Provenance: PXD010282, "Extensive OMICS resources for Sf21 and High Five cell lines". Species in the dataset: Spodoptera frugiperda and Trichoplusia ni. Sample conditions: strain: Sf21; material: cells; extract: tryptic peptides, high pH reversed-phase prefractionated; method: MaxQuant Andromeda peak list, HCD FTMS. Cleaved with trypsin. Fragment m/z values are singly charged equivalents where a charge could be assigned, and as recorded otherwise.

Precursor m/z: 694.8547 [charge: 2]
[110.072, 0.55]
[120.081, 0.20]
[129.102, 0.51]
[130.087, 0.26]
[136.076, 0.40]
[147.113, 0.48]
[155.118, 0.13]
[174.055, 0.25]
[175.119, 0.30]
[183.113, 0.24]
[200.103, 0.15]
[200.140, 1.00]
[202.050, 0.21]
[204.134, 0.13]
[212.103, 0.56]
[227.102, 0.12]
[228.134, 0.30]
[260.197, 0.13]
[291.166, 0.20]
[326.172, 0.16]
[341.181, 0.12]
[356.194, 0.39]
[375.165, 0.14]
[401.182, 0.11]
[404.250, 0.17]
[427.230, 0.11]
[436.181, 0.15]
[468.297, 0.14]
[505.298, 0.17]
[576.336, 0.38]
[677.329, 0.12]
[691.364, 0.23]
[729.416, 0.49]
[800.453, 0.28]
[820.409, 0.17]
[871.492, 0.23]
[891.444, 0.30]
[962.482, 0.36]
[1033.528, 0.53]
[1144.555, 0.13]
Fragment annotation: 147.113: y1, 260.197: y2, 505.298: y5, 576.336: y6, 691.364: y7, 820.409: y8, 891.444: y9, 962.482: y10, 1033.528: y11, 228.134: b2, 356.194: b3, 427.230: b4, 129.102: y1-18, 130.087: y1-17, 1144.555: y12-17, 200.140: a2, 200.103: internal-QA
Candidate peptides: {"NLQAAAQ(deam)DAGSTIK": "99%"}
Mods: deamidation on Q7
Elemental formula: C57H97N17O23
Calculated monoisotopic mass: 1387.6943 Da
Precursor error: +0.4 ppm
Intensity explained: 51%
Bond coverage: 10 of 13
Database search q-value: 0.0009
Observed mass: 1387.695 Da
Order taken from the database: N1-L2, G10-T12